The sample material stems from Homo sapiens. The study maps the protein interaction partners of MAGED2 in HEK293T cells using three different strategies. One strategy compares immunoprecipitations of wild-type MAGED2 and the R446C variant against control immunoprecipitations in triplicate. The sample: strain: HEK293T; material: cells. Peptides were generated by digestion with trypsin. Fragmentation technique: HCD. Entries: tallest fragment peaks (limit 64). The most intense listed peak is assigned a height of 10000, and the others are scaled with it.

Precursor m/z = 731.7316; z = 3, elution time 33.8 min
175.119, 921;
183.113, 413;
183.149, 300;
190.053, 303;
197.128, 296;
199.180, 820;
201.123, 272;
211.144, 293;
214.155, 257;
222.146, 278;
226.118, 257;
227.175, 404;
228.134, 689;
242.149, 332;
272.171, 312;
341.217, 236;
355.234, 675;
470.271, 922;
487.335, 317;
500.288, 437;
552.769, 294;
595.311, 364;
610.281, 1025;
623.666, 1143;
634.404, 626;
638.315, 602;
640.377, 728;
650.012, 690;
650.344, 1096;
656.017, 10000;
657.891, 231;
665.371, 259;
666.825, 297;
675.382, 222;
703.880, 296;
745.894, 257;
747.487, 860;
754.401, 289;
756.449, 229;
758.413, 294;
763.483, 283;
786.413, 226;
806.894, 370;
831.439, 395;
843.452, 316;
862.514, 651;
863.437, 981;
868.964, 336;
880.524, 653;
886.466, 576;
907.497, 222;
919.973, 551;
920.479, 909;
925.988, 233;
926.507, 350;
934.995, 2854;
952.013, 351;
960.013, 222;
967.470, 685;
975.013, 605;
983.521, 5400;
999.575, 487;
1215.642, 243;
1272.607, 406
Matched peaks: y1 = 175.12 | b3 = 228.13 | y4 = 487.34 | y8^2+ = 500.29 | y5 = 634.40 | int(PPSIQD) = 638.32 | y17^3+ = 656.02 | y6 = 747.49 | y13^2+ = 786.41 | y7 = 862.51 | y15^2+ = 886.47 | y16-H2O^2+ = 925.99 | y16^2+ = 935.00 | y17-NH3^2+ = 975.01 | y17^2+ = 983.52 | y8 = 999.58 | y10 = 1215.64
Call: GAVPPSIQDLTDHDLFAIKR (confidence 0.99)
Modified residues: none
Elemental formula: C98H157N27O30
Backbone bonds with an ion: 11 of 19
From protein: Splicing factor, arginine/serine-rich 19 (SCAF1, Q9H7N4)
Protein positions: 684-703
Species: Homo sapiens
Residues the ladder does not order: G1-V3, S6-I7, Q8-L10, T11-D12, A17-K19